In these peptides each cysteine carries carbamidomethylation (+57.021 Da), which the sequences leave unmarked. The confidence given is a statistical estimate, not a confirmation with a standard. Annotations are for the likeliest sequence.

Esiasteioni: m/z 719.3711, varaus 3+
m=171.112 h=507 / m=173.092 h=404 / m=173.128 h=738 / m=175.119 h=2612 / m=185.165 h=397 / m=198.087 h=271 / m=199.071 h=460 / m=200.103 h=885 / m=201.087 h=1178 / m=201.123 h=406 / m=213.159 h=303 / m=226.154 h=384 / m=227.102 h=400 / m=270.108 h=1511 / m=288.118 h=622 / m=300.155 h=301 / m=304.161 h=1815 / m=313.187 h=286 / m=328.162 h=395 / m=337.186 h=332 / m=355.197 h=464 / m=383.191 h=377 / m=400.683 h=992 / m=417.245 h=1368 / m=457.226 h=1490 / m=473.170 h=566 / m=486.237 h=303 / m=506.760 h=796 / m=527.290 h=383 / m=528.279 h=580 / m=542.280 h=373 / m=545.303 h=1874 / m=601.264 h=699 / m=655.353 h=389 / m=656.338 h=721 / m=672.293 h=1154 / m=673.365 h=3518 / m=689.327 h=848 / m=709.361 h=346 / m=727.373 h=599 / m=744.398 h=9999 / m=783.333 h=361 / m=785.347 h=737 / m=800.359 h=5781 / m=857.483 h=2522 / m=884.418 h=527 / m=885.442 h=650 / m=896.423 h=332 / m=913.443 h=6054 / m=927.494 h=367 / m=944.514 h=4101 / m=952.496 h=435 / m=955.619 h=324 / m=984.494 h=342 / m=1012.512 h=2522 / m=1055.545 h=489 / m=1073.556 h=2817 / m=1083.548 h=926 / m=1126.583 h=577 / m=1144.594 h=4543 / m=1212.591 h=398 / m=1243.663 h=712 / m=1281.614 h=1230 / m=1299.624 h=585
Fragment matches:
m/z 171.112: VA internal
m/z 173.092: AE-CO internal
m/z 173.128: SI-CO internal
m/z 175.119: y1
m/z 185.165: LV-CO internal
m/z 200.103: AQ internal
m/z 201.087: AE internal
m/z 201.123: SI internal
m/z 213.159: LV internal
m/z 226.154: b2
m/z 227.102: PE internal
m/z 270.108: AES-H2O internal
m/z 288.118: AES internal
m/z 300.155: VAE internal
m/z 304.161: y2
m/z 313.187: AQL internal
m/z 328.162: AQQ internal
m/z 337.186: y5^2+
m/z 355.197: b3
m/z 400.683: b7^2+
m/z 417.245: y3
m/z 457.226: b8^2+
m/z 473.170: PEMD internal
m/z 486.237: b4
m/z 506.760: b9^2+
m/z 527.290: y4-H2O
m/z 528.279: y4-NH3
m/z 542.280: b10^2+
m/z 545.303: y4
m/z 601.264: b5
m/z 655.353: y5-H2O
m/z 656.338: y5-NH3
m/z 673.365: y5
m/z 727.373: y6-NH3
m/z 744.398: y6
m/z 783.333: b7-NH3
m/z 800.359: b7
m/z 857.483: y7
m/z 896.423: b8-NH3
m/z 913.443: b8
m/z 927.494: y8-NH3
m/z 944.514: y8
m/z 1012.512: b9
m/z 1055.545: y9-H2O
m/z 1073.556: y9
m/z 1083.548: b10
m/z 1126.583: y10-H2O
m/z 1144.594: y10
m/z 1212.591: b11
m/z 1243.663: y11
m/z 1281.614: b12-H2O
m/z 1299.624: b12
ID: KPEMDAQLVAESIAQQLER
Conf.: 0.99
Modifications: none
Precursor mass error: -1.3 ppm
Explained intensity: 92%
Species: Ruegeria pomeroyi
Residues the ladder does not order: K1-P2, A6-Q7

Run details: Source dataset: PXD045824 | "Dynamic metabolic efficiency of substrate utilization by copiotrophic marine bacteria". The study's record names Alteromonas macleodii and Ruegeria pomeroyi DSS-3. Sample details: strain: DSS-3; material: cells; medium: glucose + acetate. Peptides were produced with trypsin as the protease. Instrument | Orbitrap Fusion.